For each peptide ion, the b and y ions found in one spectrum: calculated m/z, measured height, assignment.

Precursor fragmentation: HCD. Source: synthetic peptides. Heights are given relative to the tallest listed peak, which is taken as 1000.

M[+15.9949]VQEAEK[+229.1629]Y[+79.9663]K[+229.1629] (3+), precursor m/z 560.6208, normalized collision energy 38
247.11 ... 220 [b2]
375.17 ... 150 [b3]
376.28 ... 490 [y1]
488.79 ... 310 [y3 2+]
553.31 ... 180 [y4 2+]
588.83 ... 1000 [y5 2+]
619.31 ... 90 [y2]
653.35 ... 560 [y6 2+]
717.38 ... 150 [y7 2+]
766.91 ... 130 [y8 2+]

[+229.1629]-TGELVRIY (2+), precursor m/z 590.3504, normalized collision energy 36
182.08 ... 130 [y1]
295.17 ... 80 [y2]
331.22 ... 120 [b1]
388.24 ... 60 [b2]
443.27 ... 970 [b6 2+]
451.27 ... 50 [y3]
499.81 ... 120 [b7 2+]
517.28 ... 630 [b3]
550.33 ... 50 [y4]
630.37 ... 1000 [b4]
663.42 ... 240 [y5]
729.43 ... 410 [b5]
792.46 ... 50 [y6]
849.48 ... 320 [y7]

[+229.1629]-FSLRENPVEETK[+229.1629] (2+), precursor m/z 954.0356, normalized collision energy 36
376.28 ... 750 [y1]
377.24 ... 250 [b1]
464.27 ... 250 [b2]
477.32 ... 875 [y2]
577.35 ... 125 [b3]
606.37 ... 625 [y3]
651.36 ... 125 [b9 2+]
715.88 ... 125 [b10 2+]
722.40 ... 125 [y10 2+]
733.46 ... 250 [b4]
735.41 ... 375 [y4]
765.92 ... 125 [y11 2+]
862.50 ... 375 [b5]
931.53 ... 1000 [y6]
976.54 ... 375 [b6]
1045.57 ... 375 [y7]
1174.62 ... 250 [y8]
1301.71 ... 500 [b9]
1430.75 ... 375 [b10]
1531.80 ... 125 [b11]

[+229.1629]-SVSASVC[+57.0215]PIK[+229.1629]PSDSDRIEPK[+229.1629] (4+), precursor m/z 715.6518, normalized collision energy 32
237.17 ... 20 [y2 2+]
317.20 ... 80 [b1]
376.28 ... 60 [y1]
416.27 ... 50 [b2]
436.28 ... 380 [y5 2+]
473.33 ... 350 [y2]
493.80 ... 10 [y6 2+]
503.30 ... 40 [b3]
537.31 ... 1000 [y7 2+]
574.34 ... 70 [b4]
577.33 ... 90 [y11 3+]
594.82 ... 20 [y8 2+]
602.37 ... 70 [y3]
638.34 ... 20 [y9 2+]
647.38 ... 410 [y13 3+]
661.37 ... 190 [b5]
686.87 ... 470 [y10 2+]
700.72 ... 200 [y14 3+]
733.75 ... 60 [y15 3+]
744.44 ... 550 [b10 2+]
753.41 ... 20 [b17 3+]
760.44 ... 270 [b6]
786.43 ... 40 [y17 3+]
796.43 ... 310 [b18 3+]
815.45 ... 100 [y18 3+]
848.47 ... 100 [y19 3+]
865.50 ... 140 [y11 2+]
893.99 ... 680 [b13 2+]
920.47 ... 190 [b7]
922.04 ... 50 [y12 2+]
970.56 ... 380 [y13 2+]
995.02 ... 190 [b15 2+]
1050.58 ... 100 [y14 2+]
1130.61 ... 20 [b9]
1143.63 ... 20 [y16 2+]
1194.14 ... 20 [b18 2+]

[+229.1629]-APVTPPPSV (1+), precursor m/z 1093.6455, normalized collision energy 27
301.21 ... 120 [b1]
302.17 ... 40 [y3]
398.26 ... 10 [b2]
399.22 ... 130 [y4]
496.28 ... 860 [y5]
497.33 ... 130 [b3]
597.32 ... 60 [y6]
598.38 ... 1000 [b4]
695.43 ... 20 [b5]
793.45 ... 140 [y8]
976.57 ... 20 [b8]

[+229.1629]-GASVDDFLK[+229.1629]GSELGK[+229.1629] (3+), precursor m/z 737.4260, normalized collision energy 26
659.36 ... 400 [b5]
696.40 ... 400 [b9 2+]
718.95 ... 1000 [y9 2+]
774.38 ... 600 [b6]
776.46 ... 400 [y10 2+]
819.48 ... 200 [y6]
832.95 ... 200 [b12 2+]

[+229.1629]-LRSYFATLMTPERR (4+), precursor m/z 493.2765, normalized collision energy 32
166.11 ... 550 [y2 2+]
175.12 ... 390 [y1]
250.18 ... 100 [b2 2+]
279.16 ... 230 [y4 2+]
293.70 ... 60 [b3 2+]
329.69 ... 60 [y5 2+]
331.22 ... 50 [y2]
375.23 ... 40 [b4 2+]
395.21 ... 80 [y6 2+]
448.76 ... 70 [b5 2+]
451.75 ... 50 [y7 2+]
484.28 ... 120 [b6 2+]
502.27 ... 220 [y8 2+]
534.81 ... 590 [b7 2+]
537.79 ... 390 [y9 2+]
557.32 ... 370 [y4]
591.35 ... 1000 [b8 2+]
599.33 ... 150 [b13 3+]
611.32 ... 190 [y10 2+]
656.87 ... 310 [b9 2+]
658.36 ... 120 [y5]
692.86 ... 40 [y11 2+]
707.39 ... 140 [b10 2+]
736.37 ... 60 [y12 2+]
820.44 ... 110 [b12 2+]